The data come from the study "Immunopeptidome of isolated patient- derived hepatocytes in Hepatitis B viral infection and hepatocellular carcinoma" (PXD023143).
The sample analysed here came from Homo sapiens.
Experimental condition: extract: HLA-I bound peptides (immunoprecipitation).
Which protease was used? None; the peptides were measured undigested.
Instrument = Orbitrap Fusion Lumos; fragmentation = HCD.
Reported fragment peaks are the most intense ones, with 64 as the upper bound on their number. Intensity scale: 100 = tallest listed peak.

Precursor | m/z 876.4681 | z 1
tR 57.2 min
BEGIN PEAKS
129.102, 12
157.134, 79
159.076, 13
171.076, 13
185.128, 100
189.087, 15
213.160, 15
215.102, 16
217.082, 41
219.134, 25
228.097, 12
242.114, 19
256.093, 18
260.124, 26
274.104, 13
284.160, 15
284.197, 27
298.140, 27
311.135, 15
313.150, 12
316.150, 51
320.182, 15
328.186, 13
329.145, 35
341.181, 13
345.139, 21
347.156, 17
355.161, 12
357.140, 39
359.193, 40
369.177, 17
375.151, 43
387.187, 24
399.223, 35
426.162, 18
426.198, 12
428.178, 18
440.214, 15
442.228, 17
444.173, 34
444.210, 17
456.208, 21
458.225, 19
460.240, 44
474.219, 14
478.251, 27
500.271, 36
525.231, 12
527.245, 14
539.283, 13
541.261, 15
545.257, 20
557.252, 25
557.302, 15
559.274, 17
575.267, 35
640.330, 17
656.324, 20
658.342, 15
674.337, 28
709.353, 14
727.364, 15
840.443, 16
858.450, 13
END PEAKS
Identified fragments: 219.134: y2; 320.182: y3; 478.251: y5; 185.128: b2; 284.197: b3; 399.223: b4; 500.271: b5; 658.342: b7; 359.193: y4-H2O; 460.240: y5-H2O; 575.267: y6-H2O; 674.337: y7-H2O; 539.283: b6-H2O; 640.330: b7-H2O; 727.364: b8-H2O; 157.134: a2; 858.450: parent-H2O; 242.114: TGT-H2O internal; 256.093: DTG-H2O internal; 260.124: TGT internal; 274.104: DTG internal; 298.140: VDT-H2O internal; 316.150: VDT internal; 328.186: IVD internal; 347.156: TGTS internal; 375.151: DTGT internal
Best candidate: AIVDTGTSL
P(correct): 99%
Mods: none; Calculated monoisotopic mass: 875.4600 Da; Precursor mass error: +0.9 ppm; Explained intensity: 53%; Backbone bonds with an ion: 6 of 8; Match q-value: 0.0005; Residues the ladder does not order: A1-I2, S8-L9